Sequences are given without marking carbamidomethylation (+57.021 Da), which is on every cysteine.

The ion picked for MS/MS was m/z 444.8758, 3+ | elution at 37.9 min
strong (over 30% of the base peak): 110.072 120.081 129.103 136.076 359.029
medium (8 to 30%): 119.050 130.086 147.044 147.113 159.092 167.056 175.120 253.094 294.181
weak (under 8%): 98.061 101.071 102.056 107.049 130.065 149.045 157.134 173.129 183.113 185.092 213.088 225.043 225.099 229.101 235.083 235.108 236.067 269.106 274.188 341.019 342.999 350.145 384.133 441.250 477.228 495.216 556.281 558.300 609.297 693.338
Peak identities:
- 147.113: y1
- 294.181: y2
- 441.250: y3
- 556.281: y4
- 693.338: y5
- 609.297: y9^2
- 253.094: b2
- 384.133: b3
- 129.103: y1-H2O
- 130.086: y1-NH3
- 235.083: b2-H2O
- 225.099: a2
- 101.071: imm. Q
- 110.072: imm. H
- 120.081: imm. F
Interpretation: DHMKQHDFFK, 0.99
Mods: none; Elemental formula: C60H85N17O16S; Error: -1.9 ppm; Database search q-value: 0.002; Precursor neutral mass: 1331.606 Da; Peptide ends: one end was not made by the enzyme; Order taken from the database: K4-Q5

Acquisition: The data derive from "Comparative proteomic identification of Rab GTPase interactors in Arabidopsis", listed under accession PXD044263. organism=Arabidopsis thaliana. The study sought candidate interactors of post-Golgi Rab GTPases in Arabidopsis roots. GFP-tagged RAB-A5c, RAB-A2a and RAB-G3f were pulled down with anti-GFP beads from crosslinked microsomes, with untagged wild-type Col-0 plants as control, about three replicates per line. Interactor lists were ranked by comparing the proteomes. Sample conditions: strain: Col-0; material: roots; treatment: naphthyl acetic acid; dose: 5 µM; time: 3 days after treatment (17 days growth); medium: 0.3x Murashige and Skoog, 1% sucrose, liquid; extract: anti-GFP co-immunoprecipitation of crosslinked microsomes. Protease used: trypsin. Instrument: Q Exactive.